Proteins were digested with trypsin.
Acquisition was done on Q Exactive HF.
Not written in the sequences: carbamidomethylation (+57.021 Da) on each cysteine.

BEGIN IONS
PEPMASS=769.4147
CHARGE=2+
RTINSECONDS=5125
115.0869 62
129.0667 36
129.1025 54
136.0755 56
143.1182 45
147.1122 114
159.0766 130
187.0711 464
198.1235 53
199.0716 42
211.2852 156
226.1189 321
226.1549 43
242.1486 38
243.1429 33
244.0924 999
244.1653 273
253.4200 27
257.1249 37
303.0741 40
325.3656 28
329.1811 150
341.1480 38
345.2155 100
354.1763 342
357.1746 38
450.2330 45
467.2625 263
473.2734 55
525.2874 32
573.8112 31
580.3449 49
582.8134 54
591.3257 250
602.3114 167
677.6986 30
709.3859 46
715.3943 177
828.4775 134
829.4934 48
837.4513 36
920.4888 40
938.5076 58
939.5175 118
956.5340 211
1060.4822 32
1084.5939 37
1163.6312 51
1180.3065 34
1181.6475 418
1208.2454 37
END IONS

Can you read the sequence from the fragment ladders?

Precursor m/z 769.4147 at 2+ works out to 1536.815 Da neutral mass.

In the y series, reading runs from the C-terminus and begins at water plus a proton (19.018):
y1 147.1122: +128.0944 = K
y2 244.1653: +97.0531 = P
y3 345.2155: +101.0502 = T
y4 473.2734: +128.0579 = Q
y5 602.3114: +129.0380 = E
y6 715.3943: +113.0829 = L/I
y7 828.4775: +113.0832 = L/I
y8 956.5340: +128.0565 = Q
y9 1084.5939: +128.0599 = Q
y10 1181.6475: +97.0536 = P
Delta (MH+ - last y): 356.17 = an unassigned stretch

b series, read from the N-terminus, starting from a proton (1.007):
b? 187.0711: +186.0638 = possibly W, or A + D, or E + G (order not shown)
b? 244.0924: +57.0213 = G
b? 357.1746: +113.0822 = L/I

What the steps support is <186.0638>GLPQQLLEQTPK; they leave the rest open. L is written for L/I.

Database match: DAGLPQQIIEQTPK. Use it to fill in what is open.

DA accounts for the 186.0638 gap (calc. 186.064).
Peptide mass: 1536.815 Da (calculated).

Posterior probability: 0.99
Peak identities: 129.0667 internal AG, 129.1025 y1-H2O, 147.1122 y1, 159.0766 a2, 187.0711 b2, 198.1235 internal PQ-CO, 226.1189 internal PQ, 226.1549 y2-H2O, 242.1486 internal QI, 244.0924 b3, 244.1653 y2, 257.1249 internal QQ, 329.1811 a4, 345.2155 y3, 354.1763 internal PQQ, 357.1746 b4, 467.2625 internal LPQQ, 473.2734 y4, 580.3449 internal PQQII, 582.8134 y10-NH3++, 591.3257 y10++, 602.3114 y5, 709.3859 internal PQQIIE, 715.3943 y6, 828.4775 y7, 939.5175 y8-NH3, 956.5340 y8, 1084.5939 y9, 1163.6312 y10-H2O, 1181.6475 y10